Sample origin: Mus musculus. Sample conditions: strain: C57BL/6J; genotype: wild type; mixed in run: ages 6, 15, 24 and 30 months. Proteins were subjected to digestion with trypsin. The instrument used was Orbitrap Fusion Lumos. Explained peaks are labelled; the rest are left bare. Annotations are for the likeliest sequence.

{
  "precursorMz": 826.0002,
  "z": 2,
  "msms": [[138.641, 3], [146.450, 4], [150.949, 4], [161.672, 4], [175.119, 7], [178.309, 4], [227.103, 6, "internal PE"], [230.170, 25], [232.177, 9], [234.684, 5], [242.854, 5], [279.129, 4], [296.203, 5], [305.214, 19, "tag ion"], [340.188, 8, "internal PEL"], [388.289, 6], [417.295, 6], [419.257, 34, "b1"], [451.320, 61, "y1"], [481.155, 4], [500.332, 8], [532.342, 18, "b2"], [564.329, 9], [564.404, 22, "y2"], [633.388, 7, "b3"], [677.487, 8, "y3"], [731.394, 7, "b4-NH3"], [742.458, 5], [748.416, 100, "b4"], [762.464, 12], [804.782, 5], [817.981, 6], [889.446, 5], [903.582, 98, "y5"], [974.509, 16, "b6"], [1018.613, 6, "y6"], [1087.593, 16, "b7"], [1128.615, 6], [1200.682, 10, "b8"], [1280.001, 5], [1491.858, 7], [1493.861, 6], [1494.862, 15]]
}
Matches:
1. (+304.21)-NLTDPELIK(+304.21) 99%
Modified residues: a TMTpro tag on the N-terminus and a TMTpro tag on K9
Mass error: +0.6 ppm
Bonds covered: 7 of 8
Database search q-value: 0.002
Source protein: LYR motif-containing protein 1 (Lyrm1, Q9CQB7)
Protein positions: 53-61